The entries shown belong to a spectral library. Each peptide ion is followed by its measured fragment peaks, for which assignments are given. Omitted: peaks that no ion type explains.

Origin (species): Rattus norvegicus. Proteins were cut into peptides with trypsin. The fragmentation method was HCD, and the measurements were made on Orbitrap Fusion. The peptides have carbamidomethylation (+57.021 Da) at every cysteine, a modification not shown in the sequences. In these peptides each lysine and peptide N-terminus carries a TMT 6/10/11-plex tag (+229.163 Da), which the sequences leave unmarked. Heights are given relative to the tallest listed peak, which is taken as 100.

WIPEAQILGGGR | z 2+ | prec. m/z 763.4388
1) 158.092, 4.95 (y1-17)
2) 175.119, 10.16 (y1)
3) 230.170, 100.00 (tag ion)
4) 298.139, 10.52 (internal PEA)
5) 346.183, 5.14 (y4)
6) 388.255, 25.44 (a1)
7) 416.250, 52.10 (b1)
8) 426.198, 20.32 (internal PEAQ)
9) 459.267, 5.11 (y5)
10) 501.339, 7.65 (a2)
11) 529.334, 23.07 (b2)
12) 539.282, 11.34 (internal PEAQI)
13) 755.429, 6.38 (b4)
14) 771.447, 11.41 (y8)
15) 954.524, 5.56 (b6)
16) 997.541, 31.52 (y10)
17) 1110.625, 6.29 (y11)
Certainty: almost certain, 99%

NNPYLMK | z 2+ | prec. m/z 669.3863
1) 136.075, 6.02 (immonium Y)
2) 230.170, 100.00 (tag ion)
3) 233.128, 9.54 (internal PY-28)
4) 261.123, 11.83 (internal PY)
5) 316.218, 18.21 (a1)
6) 344.213, 53.96 (b1)
7) 374.207, 13.13 (internal PYL)
8) 375.166, 6.35 (internal NPY)
9) 376.276, 44.68 (y1)
10) 430.261, 38.60 (a2)
11) 441.230, 8.78 (b2-17)
12) 458.256, 60.16 (b2)
13) 507.316, 41.60 (y2)
14) 555.309, 15.97 (b3)
15) 620.400, 28.69 (y3)
16) 660.874, 15.71 (prec-17^2)
17) 690.377, 18.80 (a4)
18) 701.346, 8.74 (b4-17)
19) 718.372, 32.06 (b4)
20) 783.463, 12.24 (y4)
21) 803.461, 13.35 (a5)
22) 814.429, 4.87 (b5-17)
23) 831.456, 22.61 (b5)
24) 880.516, 50.44 (y5)
25) 962.496, 7.52 (b6)
26) 994.558, 10.13 (y6)
Certainty: almost certain, 99%

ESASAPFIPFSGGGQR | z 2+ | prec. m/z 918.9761
1) 120.081, 10.17 (immonium F)
2) 158.092, 10.72 (y1-17)
3) 175.119, 26.90 (y1)
4) 217.134, 50.59 (internal PF-28)
5) 230.170, 100.00 (tag ion)
6) 245.128, 39.60 (internal PF)
7) 331.218, 37.94 (a1)
8) 332.160, 13.49 (internal PFS)
9) 358.213, 11.63 (internal PFI)
10) 359.213, 50.24 (b1)
11) 418.251, 17.07 (a2)
12) 446.245, 49.41 (b2)
13) 474.242, 10.37 (y5)
14) 489.288, 28.52 (a3)
15) 517.282, 48.29 (b3)
16) 544.248, 10.06 (y6-17)
17) 561.274, 10.62 (y6)
18) 576.320, 26.66 (a4)
19) 586.304, 24.61 (b4-18)
20) 604.315, 81.49 (b4)
21) 647.357, 28.05 (a5)
22) 657.342, 16.03 (b5-18)
23) 675.352, 70.46 (b5)
24) 772.405, 13.23 (b6)
25) 788.369, 30.37 (y8-17)
26) 805.396, 60.99 (y8)
27) 1162.600, 38.99 (y11)
28) 1233.638, 10.68 (y12)
29) 1320.669, 9.72 (y13)
30) 1478.739, 12.12 (y15)
Certainty: almost certain, 99%

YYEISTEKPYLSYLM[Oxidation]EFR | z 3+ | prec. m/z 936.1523
1) 120.081, 21.42 (immonium F)
2) 136.076, 17.16 (immonium Y)
3) 158.092, 5.87 (y1-17)
4) 175.119, 14.99 (y1)
5) 226.119, 6.65 (y3^2)
6) 230.170, 100.00 (tag ion)
7) 233.128, 8.63 (internal PY-28)
8) 261.124, 7.97 (internal PY)
9) 305.161, 7.25 (y2-17)
10) 322.188, 17.03 (y2)
11) 365.239, 18.14 (a1)
12) 393.234, 23.01 (b1)
13) 556.298, 10.53 (b2)
14) 588.357, 4.51 (internal TEK)
15) 657.347, 5.48 (a3)
16) 685.340, 23.69 (b3)
17) 736.907, 21.02 (b8^2)
18) 798.424, 12.25 (b4)
19) 866.963, 6.79 (b10^2)
20) 885.456, 6.46 (b5)
21) 897.447, 6.48 (y7-64)
22) 914.821, 8.69 (prec-64^3)
23) 923.513, 4.77 (b11^2)
24) 967.022, 8.47 (b12^2)
25) 1270.649, 19.41 (y10-64)
Certainty: almost certain, 99%